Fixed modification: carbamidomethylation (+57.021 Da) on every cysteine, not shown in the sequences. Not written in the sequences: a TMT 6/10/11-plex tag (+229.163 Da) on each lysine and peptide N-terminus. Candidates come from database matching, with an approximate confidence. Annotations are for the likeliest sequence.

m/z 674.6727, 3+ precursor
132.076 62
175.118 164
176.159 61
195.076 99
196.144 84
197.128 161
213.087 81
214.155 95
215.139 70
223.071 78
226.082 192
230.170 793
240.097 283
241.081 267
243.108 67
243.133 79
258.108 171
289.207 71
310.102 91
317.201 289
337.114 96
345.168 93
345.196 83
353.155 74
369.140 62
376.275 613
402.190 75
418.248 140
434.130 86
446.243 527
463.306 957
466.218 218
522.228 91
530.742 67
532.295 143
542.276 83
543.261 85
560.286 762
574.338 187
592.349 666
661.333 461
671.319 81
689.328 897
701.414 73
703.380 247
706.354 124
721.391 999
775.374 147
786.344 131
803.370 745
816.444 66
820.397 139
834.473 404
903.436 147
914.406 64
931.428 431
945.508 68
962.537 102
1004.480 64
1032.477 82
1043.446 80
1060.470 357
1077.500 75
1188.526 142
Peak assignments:
215.139 → internal IE-CO
230.170 → intact tag
240.097 → internal QE-H2O
243.108 → internal NQ
243.133 → internal IE
258.108 → internal QE
289.207 → a1
317.201 → b1
376.275 → y1
418.248 → a2
446.243 → b2
463.306 → y2
532.295 → a3
542.276 → b3-H2O
543.261 → b3-NH3
560.286 → b3
574.338 → y3-H2O
592.349 → y3
661.333 → a4
671.319 → b4-H2O
689.328 → b4
703.380 → y4-H2O
721.391 → y4
775.374 → a5
786.344 → b5-NH3
803.370 → b5
834.473 → y5
903.436 → a6
914.406 → b6-NH3
931.428 → b6
945.508 → y6-NH3
962.537 → y6
1032.477 → a7
1043.446 → b7-NH3
1060.470 → b7
1188.526 → b8
Peptide candidates:
1. SENENQEQIEESK | 0.99
Modifications: only the fixed ones; Explained intensity: 80%; Bond coverage: 12 of 12; Organism: Homo sapiens; Order taken from the database: none

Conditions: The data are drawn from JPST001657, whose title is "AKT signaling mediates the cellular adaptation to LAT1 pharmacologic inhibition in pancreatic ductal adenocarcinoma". Biological source: Homo sapiens. Conditions of this sample: strain: MIA PaCa-2; material: cells. The digest was prepared with trypsin. Which instrument? Q Exactive.